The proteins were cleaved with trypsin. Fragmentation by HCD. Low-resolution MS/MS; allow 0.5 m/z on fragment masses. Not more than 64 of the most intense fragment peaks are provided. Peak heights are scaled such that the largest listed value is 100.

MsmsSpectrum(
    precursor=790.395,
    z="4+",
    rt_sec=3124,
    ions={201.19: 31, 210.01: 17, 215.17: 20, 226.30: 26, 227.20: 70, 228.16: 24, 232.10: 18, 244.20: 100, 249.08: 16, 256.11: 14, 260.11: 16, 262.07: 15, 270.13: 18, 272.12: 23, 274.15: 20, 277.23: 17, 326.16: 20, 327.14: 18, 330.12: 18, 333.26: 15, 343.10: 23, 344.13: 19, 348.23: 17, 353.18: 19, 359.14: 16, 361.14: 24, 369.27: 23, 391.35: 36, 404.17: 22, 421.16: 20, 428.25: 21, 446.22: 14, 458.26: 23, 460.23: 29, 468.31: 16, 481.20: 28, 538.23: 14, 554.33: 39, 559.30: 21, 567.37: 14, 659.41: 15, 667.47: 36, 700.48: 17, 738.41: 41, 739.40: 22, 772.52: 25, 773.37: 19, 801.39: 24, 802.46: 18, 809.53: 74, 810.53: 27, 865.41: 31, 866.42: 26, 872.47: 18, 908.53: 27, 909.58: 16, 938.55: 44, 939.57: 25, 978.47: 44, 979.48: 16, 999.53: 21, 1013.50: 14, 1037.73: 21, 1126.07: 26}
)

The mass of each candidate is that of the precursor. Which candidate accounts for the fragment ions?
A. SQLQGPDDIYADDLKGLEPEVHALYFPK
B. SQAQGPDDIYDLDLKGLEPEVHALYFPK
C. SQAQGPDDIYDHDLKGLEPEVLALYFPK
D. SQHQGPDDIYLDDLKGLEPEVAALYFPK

D, i.e. SQHQGPDDIYLDDLKGLEPEVAALYFPK. The matched b and y ions number 10 for A, 9 for B, 8 for C and 18 for D.

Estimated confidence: near certain
Matched peaks:
- 244.20: y2
- 391.35: y3
- 554.33: y4
- 667.47: y5
- 738.41: y6
- 809.53: y7
- 908.53: y8
- 1037.73: y9
- 353.18: b3
- 481.20: b4
- 538.23: b5
- 865.41: b8
- 978.47: b9
- 1126.07: b20++
- 227.20: y2-NH3
- 739.40: y6 isotope
- 810.53: y7 isotope
- 909.58: y8 isotope
- 979.48: b9 isotope